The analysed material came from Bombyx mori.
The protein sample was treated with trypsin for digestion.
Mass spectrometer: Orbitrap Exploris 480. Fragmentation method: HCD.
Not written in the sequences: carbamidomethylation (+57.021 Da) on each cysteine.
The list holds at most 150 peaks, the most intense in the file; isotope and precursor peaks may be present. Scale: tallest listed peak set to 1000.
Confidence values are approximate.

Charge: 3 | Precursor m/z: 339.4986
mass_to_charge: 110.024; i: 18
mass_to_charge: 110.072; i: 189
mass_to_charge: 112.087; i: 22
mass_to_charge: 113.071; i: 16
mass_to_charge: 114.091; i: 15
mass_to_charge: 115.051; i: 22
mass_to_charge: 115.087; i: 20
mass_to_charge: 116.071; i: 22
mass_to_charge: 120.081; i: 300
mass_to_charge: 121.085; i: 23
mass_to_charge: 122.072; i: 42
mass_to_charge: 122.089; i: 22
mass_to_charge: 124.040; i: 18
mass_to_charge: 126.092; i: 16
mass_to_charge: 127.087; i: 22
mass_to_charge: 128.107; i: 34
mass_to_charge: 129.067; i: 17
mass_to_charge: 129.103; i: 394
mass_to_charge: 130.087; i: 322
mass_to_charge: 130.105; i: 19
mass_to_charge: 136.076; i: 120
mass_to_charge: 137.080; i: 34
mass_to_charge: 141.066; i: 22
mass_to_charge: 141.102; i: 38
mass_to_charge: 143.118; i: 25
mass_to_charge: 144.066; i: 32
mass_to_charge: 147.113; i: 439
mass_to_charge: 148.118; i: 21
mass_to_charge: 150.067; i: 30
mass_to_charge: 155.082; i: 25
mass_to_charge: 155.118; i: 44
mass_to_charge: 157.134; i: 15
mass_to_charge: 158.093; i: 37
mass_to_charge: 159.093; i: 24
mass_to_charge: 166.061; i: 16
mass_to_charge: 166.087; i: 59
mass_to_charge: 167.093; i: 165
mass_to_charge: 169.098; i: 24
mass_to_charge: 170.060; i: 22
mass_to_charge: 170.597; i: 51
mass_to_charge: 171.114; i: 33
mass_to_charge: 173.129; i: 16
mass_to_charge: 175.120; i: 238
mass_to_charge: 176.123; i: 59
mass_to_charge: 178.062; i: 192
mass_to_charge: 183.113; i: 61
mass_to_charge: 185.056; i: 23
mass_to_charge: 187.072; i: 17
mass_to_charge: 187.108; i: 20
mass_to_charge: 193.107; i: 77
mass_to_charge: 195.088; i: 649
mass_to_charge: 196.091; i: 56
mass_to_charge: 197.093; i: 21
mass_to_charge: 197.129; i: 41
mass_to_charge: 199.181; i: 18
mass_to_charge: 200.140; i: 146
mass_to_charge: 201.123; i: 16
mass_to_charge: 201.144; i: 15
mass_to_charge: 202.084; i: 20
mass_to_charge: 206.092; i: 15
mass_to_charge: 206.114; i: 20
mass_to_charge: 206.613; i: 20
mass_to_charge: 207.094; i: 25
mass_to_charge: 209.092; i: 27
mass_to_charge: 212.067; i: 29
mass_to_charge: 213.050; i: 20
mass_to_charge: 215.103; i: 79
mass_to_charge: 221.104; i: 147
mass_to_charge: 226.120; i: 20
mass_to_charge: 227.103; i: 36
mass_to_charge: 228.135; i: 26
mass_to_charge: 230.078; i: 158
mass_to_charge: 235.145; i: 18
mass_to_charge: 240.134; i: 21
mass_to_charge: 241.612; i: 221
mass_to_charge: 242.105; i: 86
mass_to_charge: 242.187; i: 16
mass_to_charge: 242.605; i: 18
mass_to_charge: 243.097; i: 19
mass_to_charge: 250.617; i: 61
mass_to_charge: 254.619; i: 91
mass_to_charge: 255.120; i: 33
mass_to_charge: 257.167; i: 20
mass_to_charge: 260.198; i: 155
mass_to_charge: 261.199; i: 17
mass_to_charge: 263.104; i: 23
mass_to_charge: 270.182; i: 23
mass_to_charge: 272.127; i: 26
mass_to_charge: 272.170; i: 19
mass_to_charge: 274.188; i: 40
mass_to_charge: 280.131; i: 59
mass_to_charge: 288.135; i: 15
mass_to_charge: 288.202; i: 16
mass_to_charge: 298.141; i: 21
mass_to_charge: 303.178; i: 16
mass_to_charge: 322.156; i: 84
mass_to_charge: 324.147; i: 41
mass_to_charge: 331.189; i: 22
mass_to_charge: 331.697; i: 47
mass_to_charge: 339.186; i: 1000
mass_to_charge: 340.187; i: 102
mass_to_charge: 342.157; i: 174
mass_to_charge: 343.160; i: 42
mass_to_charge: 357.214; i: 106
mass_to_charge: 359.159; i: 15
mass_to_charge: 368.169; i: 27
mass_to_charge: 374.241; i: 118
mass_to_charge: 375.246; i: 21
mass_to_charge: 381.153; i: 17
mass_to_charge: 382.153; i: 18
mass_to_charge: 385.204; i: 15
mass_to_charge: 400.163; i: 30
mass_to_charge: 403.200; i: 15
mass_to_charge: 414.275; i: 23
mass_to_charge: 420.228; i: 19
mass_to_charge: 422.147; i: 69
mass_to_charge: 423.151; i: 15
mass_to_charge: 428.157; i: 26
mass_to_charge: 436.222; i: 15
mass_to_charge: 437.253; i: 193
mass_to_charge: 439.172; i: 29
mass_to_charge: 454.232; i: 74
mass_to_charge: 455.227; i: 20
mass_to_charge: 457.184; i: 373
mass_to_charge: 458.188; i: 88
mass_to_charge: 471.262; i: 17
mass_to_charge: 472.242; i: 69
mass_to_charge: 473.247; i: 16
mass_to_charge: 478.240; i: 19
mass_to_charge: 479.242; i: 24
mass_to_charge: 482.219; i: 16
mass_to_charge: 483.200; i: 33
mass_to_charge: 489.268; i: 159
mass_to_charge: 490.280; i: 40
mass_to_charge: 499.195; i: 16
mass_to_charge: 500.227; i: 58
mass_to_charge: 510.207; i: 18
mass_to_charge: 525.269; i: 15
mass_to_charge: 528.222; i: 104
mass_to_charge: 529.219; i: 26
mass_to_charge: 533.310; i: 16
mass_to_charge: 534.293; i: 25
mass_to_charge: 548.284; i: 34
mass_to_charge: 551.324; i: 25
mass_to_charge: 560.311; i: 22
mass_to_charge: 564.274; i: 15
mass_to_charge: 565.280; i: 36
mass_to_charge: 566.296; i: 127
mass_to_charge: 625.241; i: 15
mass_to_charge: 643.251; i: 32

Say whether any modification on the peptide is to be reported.
Negative.

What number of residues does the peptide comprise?
9 residues.

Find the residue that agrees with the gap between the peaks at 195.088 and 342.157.
Spacing 147.069 -> phenylalanine (F), residue mass 147.068.

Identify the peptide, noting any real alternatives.
- GHFDADNIK | confident, 99%

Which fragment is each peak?
- 147.113: y_1
- 260.198: y_2
- 374.241: y_3
- 489.268: y_4
- 560.311: y_5
- 195.088: b_2
- 342.157: b_3
- 457.184: b_4
- 528.222: b_5
- 643.251: b_6
- 129.103: y_1-H2O
- 130.087: y_1-NH3
- 242.187: y_2-H2O
- 357.214: y_3-NH3
- 471.262: y_4-H2O
- 472.242: y_4-NH3
- 324.147: b_3-H2O
- 439.172: b_4-H2O
- 510.207: b_5-H2O
- 625.241: b_6-H2O
- 167.093: a_2
- 500.227: a_5
- 187.072: internal-DA
- 200.140: internal-NI-CO
- 202.084: internal-DN-CO
- 228.135: internal-NI
- 230.078: internal-DN
- 263.104: internal-FD
- 343.160: internal-DNI
- 400.163: internal-HFD
- 110.072: Imm-H
- 120.081: Imm-F
- 121.085: Imm-F 13C
- 130.105: y_1-H2O 13C
- 148.118: y_1 13C
- 196.091: b_2 13C
- 201.144: internal-NI-CO 13C
- 261.199: y_2 13C
- 375.246: y_3 13C
- 458.188: b_4 13C
- 473.247: y_4-NH3 13C

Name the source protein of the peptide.
Spectrin alpha chain (A0A8R2C711), residues 752 to 760; it is shared, with other genes numbering 4.

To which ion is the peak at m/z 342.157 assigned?
At m/z 342.157 the ion is b_3, which denotes the first 3 residues (GHF), charge 1+.

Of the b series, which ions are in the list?
b2, b3, b4, b5 and b6.